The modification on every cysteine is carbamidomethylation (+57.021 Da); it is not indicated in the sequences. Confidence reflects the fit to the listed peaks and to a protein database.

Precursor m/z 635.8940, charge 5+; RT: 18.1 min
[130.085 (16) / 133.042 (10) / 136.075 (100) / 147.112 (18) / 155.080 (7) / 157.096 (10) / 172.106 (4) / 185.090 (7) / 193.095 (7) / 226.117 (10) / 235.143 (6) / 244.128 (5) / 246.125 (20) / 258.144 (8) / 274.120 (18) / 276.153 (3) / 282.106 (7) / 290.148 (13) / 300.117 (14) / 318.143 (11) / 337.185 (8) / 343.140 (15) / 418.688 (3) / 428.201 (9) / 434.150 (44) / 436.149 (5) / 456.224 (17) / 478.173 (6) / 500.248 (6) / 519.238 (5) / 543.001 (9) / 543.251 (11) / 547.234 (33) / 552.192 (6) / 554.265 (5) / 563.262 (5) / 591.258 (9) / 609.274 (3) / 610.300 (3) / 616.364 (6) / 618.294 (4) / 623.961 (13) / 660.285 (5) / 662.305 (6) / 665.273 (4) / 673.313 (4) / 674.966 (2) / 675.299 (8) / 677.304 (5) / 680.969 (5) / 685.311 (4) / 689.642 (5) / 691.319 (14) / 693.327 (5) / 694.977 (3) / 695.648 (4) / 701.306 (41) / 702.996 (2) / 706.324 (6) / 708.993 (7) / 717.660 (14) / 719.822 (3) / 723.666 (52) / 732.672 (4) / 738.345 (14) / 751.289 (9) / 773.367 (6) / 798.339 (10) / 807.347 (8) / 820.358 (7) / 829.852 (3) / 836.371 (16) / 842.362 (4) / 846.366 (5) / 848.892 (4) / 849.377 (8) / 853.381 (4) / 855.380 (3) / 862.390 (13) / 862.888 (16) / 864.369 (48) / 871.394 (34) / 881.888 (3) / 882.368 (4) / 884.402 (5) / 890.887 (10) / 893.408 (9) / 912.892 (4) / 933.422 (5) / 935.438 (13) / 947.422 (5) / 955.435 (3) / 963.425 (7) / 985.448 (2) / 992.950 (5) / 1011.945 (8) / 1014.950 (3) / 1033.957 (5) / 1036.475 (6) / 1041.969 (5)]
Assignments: no ion series assigned
Plausible peptides: unidentified
Neutral mass: 3174.434 Da

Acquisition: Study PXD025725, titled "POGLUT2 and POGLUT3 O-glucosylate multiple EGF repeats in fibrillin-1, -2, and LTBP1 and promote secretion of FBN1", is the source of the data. The sample was taken from Homo sapiens. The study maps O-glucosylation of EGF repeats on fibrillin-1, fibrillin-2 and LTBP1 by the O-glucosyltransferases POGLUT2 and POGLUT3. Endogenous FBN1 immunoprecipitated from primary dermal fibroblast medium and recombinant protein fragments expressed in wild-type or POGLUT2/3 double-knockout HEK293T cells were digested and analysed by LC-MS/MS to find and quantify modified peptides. Sample conditions: strain: HEK293T; material: recombinant protein purified from conditioned medium; genotype: wild type; protein: LTBP1. Digestion enzyme: trypsin. Instrument and fragmentation method: Q Exactive, HCD.